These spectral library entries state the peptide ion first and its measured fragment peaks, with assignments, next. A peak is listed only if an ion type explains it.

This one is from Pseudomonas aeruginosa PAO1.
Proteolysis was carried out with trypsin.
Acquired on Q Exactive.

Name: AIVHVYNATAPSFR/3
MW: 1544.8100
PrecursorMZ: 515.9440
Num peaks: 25
157.133 247 a2
158.092 55 y1-NH3
173.092 59 internal AT
175.119 254 y1
185.092 47 internal PS
185.128 94 b2
209.140 90 internal VH-CO
237.134 199 internal VH
253.639 384 y4²⁺
305.160 54 y2-NH3
322.188 56 y2
336.201 99 internal VHV
393.262 59 a4
409.219 253 y3
421.255 188 b4
489.246 147 y4-NH3
492.329 77 a5
506.272 999 y4
520.325 223 b5
577.308 402 y5
678.357 213 y6
683.389 133 b6
797.428 181 b7
868.470 109 b8
951.508 48 b9-H2O
Confidence: almost certain, 99%

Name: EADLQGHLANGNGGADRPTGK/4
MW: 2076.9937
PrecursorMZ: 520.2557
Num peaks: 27
167.093 246 internal GH-CO
173.092 509 a2
183.076 534 b2-H2O
195.087 999 internal GH
204.134 256 y2
298.102 410 b3-H2O
308.171 374 internal GHL
323.146 231 internal QGH
401.213 236 y8²⁺
402.233 267 y4
411.189 180 b4-H2O
429.724 578 y9²⁺
436.229 175 internal LQGH
507.923 175 y16³⁺
508.257 248 y16³⁺ M+1
515.256 254 y11²⁺
558.334 369 y5
563.761 210 y12-NH3²⁺
572.278 285 y12²⁺
599.286 272 y13-NH3²⁺
607.796 328 y13²⁺
655.824 187 y14-NH3²⁺
664.339 312 y14²⁺
673.359 471 y6
744.399 397 y7
801.422 427 y8
858.441 718 y9
Confidence: almost certain, 99%

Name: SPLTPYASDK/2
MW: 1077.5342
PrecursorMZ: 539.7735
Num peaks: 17
157.097 640 a2
183.149 153 internal PL-CO
185.092 598 b2
211.143 136 internal PL
215.140 93 internal LT
233.128 162 internal PY-CO
261.122 120 internal PY
280.166 173 b3-H2O
298.175 291 b3
312.189 87 internal PLT
332.159 116 y6-NH3²⁺
340.662 96 y6²⁺
349.170 99 y3
420.209 161 y4
680.323 999 y6
781.373 530 y7
894.449 174 y8
Confidence: almost certain, 99%

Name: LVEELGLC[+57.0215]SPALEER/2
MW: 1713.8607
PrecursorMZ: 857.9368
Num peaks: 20
171.112 42 internal LG
175.118 205 y1
185.164 430 a2
213.159 366 b2
229.117 65 internal VE
243.133 39 internal EL
259.092 205 internal EE
304.161 87 y2
342.201 83 b3
372.176 183 internal EEL
433.204 143 y3
471.244 237 b4
714.381 328 y6
801.409 246 y7
961.435 688 y8
1074.521 234 y9
1131.541 999 y10
1244.634 351 y11
1373.669 189 y12
1502.721 222 y13
Confidence: almost certain, 99%